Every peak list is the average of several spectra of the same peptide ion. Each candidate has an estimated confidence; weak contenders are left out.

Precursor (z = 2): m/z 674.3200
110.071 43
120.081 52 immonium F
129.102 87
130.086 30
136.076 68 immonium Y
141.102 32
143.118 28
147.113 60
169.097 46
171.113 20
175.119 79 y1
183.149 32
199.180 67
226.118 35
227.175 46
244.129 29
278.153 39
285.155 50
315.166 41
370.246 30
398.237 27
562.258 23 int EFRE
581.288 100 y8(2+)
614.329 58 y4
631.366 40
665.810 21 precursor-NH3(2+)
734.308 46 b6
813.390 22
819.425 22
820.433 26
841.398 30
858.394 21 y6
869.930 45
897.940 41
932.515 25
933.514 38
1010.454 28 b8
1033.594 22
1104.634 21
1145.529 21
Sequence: GEFREDLYYR
Conf.: 0.99
Other candidates: none
Modified residues: none | Calculated mass: 1346.6255 Da | Protein's organism: Escherichia coli | Residues whose order the peaks leave open: G1-E2, F3-R4, E5-D6, L7-Y8

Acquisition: The material is from Escherichia coli. Dissociation method: HCD.